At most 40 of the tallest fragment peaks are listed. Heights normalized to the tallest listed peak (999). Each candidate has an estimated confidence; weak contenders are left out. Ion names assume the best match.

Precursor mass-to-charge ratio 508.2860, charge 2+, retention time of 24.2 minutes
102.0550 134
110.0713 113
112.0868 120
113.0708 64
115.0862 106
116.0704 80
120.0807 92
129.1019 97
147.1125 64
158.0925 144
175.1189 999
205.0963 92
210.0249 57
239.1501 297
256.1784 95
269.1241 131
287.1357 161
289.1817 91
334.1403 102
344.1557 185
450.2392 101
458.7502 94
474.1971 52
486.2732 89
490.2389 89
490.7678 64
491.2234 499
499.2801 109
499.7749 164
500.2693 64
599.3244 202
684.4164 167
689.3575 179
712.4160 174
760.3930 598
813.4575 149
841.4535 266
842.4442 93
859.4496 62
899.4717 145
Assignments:
y1	175.12
y7	689.36
y8	760.39
y9^2+	458.75
b2	256.18
b7	599.32
b8	712.42
b9	841.45
y1-NH3	158.09
y2-NH3	287.14
y9-NH3	899.47
y9-NH3^2+	450.24
b2-NH3	239.15
a8	684.42
a9	813.46
precursor-H2O^2+	499.28
precursor-NH3^2+	499.77
immonium E	102.06
immonium R-NH3	112.09
Ranking: {"VRAGGTGLER": "99%"}
Chemical formula: C41H74N16O14
Monoisotopic mass: 1014.5570 Da
Precursor error: +0.4 ppm
Explained intensity: 65%
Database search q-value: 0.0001
Source protein: Filamin-C (Flnc, Q8VHX6)
Position in protein: 2318-2327
Precursor neutral mass: 1014.557 Da

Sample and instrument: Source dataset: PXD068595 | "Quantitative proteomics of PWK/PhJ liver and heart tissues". The sample derives from Mus musculus. Sample details: strain: PWK/PhJ; material: heart. Protease: trypsin. Acquisition details: instrument Orbitrap Exploris 480, fragmentation HCD.